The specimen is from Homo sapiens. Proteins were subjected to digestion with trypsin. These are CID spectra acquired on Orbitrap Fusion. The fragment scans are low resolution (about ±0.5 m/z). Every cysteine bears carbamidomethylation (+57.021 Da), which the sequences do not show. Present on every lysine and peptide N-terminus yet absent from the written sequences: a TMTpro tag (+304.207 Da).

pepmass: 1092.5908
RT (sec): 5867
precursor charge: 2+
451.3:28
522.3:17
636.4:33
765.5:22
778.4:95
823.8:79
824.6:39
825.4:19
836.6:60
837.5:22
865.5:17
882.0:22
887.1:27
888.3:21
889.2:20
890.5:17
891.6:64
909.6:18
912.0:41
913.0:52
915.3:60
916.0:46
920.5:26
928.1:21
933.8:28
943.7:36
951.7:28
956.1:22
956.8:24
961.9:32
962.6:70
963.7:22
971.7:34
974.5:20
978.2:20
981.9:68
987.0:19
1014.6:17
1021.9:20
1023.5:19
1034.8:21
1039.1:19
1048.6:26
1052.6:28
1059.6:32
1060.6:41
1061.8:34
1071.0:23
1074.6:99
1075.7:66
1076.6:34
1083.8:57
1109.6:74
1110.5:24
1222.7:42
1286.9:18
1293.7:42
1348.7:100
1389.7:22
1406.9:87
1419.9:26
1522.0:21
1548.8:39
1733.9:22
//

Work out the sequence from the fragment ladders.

The precursor is at m/z 1092.5908, its charge is 2+, and its neutral mass is 2183.167 Da.

y ions, from the C-terminus, starting at water plus a proton (19.018):
y1 451.3: +432.3 = K(+304.21)
y3 636.4: +185.1 = a gap consistent with A + N, or G + Q
y4 765.5: +129.1 = E
y5 836.6: +71.1 = A
y6 951.7: +115.1 = D
y7 1052.6: +100.9 = T
y8 1109.6: +57.0 = G
y9 1222.7: +113.1 = L/I
y10 1293.7: +71.0 = A
y11 1406.9: +113.2 = L/I
y12 1522.0: +115.1 = D
What remains between the final y ion and the whole peptide (MH+)? 662.2 = a gap, left open

b ions, from the N-terminus, starting at a proton (1.007):
b? 778.4: +777.4 = a gap, left open
b? 891.6: +113.2 = L/I
b? 962.6: +71.0 = A
b? 1348.7: +386.1 = a gap, left open
b? 1548.8: +200.1 = a gap consistent with A + E, or L/I + S, or T + V
b? 1733.9: +185.1 = a gap consistent with A + N, or G + Q
Gap between the last b ion and the whole peptide (MH+, less water): 432.3 = K(+304.21)

From these steps alone: <662.2>DLALGTDAE<185.1>K. Mass does not tell L from I, so L stands for either.

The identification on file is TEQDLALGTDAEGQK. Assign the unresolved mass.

662.2 Da is [TMTpro]-TEQ, whose residues add up to 662.356.
185.1 Da is GQ, whose residues add up to 185.080.
Whole peptide: calculated 2183.157 Da, measured 2183.167.

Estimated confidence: near certain, 99%
Peak labels:
451.3	y(1)+
636.4	y(3)+
765.5	y(4)+
836.6	y(5)+
951.7	y(6)+
1052.6	y(7)+
1109.6	y(8)+
1222.7	y(9)+
1293.7	y(10)+
1406.9	y(11)+
1522.0	y(12)+
778.4	b(4)+
891.6	b(5)+
962.6	b(6)+
1348.7	b(10)+
1548.8	b(12)+
1733.9	b(14)+
1083.8	p-H2O++
837.5	y(5)+ isotope
963.7	b(6)+ isotope
1110.5	y(8)+ isotope